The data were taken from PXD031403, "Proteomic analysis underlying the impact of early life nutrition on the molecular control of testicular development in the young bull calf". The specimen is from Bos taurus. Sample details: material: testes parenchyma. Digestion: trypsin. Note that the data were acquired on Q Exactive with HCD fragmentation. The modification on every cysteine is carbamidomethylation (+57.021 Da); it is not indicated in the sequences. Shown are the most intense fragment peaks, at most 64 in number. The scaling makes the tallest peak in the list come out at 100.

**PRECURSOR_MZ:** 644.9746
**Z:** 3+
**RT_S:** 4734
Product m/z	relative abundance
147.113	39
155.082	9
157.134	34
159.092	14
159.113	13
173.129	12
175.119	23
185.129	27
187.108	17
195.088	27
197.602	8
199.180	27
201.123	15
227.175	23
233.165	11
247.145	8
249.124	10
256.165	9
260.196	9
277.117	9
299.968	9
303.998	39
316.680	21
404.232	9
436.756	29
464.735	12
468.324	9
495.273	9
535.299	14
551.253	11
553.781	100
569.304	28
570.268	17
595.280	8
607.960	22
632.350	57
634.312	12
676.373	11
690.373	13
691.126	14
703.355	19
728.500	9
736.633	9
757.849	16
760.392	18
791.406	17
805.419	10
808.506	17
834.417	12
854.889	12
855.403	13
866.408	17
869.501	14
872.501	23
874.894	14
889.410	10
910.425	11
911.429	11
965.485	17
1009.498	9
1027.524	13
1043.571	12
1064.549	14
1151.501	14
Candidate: LAEAFHISDDSDPFNVR
Estimated confidence: good, 90%
Close rivals: none
PTMs: none | Calculated mass: 1931.9014 Da | Precursor error: +0.3 ppm | Intensity explained: 20% | Cleavages seen: 7 of 16 | Taxon: Bos taurus | Order taken from the database: E3-I7, S8-D10, S11-D12, F14-V16
Fragment assignments:
157.134,a2
175.119,y1
185.129,b2
316.680,y5++
535.299,y4
632.350,y5
834.417,y7
874.894,y15++
910.425,y16++
1151.501,y10